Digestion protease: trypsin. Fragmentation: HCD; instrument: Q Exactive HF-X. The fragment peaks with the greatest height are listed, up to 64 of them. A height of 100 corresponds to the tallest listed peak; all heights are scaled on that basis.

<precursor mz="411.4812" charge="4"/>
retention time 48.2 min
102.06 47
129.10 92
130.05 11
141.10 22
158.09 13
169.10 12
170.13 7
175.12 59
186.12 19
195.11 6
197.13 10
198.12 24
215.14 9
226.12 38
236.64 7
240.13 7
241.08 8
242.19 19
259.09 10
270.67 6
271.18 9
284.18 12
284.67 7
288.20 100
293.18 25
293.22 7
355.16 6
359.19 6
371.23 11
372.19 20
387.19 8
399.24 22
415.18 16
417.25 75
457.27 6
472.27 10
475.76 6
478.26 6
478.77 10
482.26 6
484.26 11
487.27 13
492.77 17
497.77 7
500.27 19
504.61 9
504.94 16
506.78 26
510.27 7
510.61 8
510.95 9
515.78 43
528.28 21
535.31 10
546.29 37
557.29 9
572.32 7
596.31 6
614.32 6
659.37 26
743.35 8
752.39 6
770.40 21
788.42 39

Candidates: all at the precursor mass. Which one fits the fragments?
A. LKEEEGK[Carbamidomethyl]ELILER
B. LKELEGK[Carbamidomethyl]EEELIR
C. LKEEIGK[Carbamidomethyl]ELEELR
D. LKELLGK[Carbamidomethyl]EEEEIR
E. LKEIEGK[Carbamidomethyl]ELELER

C (LKEEIGK[Carbamidomethyl]ELEELR). The matched b and y ions number 8 for A, 11 for B, 14 for C, 7 for D and 11 for E.

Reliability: 0.90
Explained peaks:
175.12: y1
288.20: y2
417.25: y3
546.29: y4
659.37: y5
788.42: y6
487.27: y7^2
515.78: y8^2
572.32: y9^2
510.61: y12^3
242.19: b2
371.23: b3
500.27: b4
492.77: b8^2
158.09: y1-NH3
271.18: y2-NH3
399.24: y3-H2O
528.28: y4-H2O
770.40: y6-H2O
478.26: y7-H2O^2
506.78: y8-H2O^2
482.26: b4-H2O
484.26: b8-NH3^2
472.27: a4
241.08: internal-EE-H2O
259.09: internal-EE
372.19: internal-GK[Carbamidomethyl]E
387.19: internal-KEE
102.06: E immonium
510.95: y12^3 iso1